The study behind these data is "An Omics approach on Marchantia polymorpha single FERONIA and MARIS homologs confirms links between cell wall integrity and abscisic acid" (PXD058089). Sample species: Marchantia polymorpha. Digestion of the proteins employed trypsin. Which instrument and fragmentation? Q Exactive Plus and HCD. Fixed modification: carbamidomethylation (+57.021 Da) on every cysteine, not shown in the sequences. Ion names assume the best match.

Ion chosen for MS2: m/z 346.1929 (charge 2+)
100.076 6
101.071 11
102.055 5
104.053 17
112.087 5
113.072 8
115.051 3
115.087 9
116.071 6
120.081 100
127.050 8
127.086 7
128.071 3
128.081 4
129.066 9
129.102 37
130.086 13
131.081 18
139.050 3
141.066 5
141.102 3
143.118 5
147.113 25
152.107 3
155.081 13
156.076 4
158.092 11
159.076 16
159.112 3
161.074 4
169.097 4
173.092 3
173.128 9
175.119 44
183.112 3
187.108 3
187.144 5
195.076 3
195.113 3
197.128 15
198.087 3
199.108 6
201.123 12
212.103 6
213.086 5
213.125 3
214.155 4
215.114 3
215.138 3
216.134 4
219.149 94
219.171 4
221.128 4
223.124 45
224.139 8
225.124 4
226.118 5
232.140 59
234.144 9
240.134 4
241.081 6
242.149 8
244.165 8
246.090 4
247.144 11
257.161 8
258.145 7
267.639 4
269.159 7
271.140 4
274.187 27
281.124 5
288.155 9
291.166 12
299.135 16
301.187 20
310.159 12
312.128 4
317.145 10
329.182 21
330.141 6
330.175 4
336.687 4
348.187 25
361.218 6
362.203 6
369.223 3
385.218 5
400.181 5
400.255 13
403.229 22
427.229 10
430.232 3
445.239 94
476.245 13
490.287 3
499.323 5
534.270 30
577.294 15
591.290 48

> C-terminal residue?
Lysine, i.e. K.

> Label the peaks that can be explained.
147.113 [y1 +K]; 234.144 [y2 +S]; 291.166 [y3 +G]; 348.187 [y4 +G]; 445.239 [y5 +P]; 223.124 [y5^2]; 247.144 [b2 +FV]; 129.102 [y1-18]; 130.086 [y1-17]; 216.134 [y2-18]; 330.175 [y4-18]; 427.229 [y5-18]; 219.149 [a2]; 212.103 [int(PGG)]; 299.135 [int(PGGS)]; 120.081 [immonium F]

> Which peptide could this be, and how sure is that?
FVPGGSK
Estimated probability: 0.95

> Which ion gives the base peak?
That peak, m/z 120.081, is immonium F: the immonium ion of phenylalanine.